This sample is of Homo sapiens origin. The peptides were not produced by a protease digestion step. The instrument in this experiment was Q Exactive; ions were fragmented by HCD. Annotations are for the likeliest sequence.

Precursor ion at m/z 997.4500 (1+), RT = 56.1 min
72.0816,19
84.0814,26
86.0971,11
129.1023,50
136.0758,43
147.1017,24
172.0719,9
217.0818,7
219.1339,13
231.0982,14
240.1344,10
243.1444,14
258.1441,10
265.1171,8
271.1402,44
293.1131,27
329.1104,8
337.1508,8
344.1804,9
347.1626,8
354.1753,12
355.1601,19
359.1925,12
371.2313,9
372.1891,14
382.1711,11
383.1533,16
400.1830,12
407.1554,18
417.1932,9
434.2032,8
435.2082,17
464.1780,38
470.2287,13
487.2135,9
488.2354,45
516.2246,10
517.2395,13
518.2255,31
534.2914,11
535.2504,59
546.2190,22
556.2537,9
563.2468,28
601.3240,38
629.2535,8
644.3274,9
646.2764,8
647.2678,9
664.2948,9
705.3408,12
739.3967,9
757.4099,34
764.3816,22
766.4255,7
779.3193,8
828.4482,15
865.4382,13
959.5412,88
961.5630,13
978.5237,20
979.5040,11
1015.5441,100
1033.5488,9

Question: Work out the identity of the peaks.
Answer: [(219.13, "y2"), (435.21, "y4"), (705.34, "y7"), (293.11, "b2"), (407.16, "b3"), (464.18, "b4"), (563.25, "b5"), (664.29, "b6"), (779.32, "b7"), (417.19, "y4-H2O"), (546.22, "b5-NH3"), (646.28, "b6-H2O"), (647.27, "b6-NH3"), (265.12, "a2"), (535.25, "a5"), (240.13, "int. GVT-H2O"), (258.14, "int. GVT"), (271.14, "int. NGV"), (372.19, "int. NGVT"), (400.18, "int. ENGV"), (72.08, "immonium V"), (86.10, "immonium L/I"), (136.08, "immonium Y")]

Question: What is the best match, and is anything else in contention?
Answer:
1) YENGVTDSL (99%)

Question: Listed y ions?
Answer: y2, y4 and y7.

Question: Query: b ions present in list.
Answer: b2, b3, b4, b5, b6 and b7.

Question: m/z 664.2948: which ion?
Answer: At m/z 664.2948: b6, corresponding to the first 6 residues (YENGVT), charge 1+.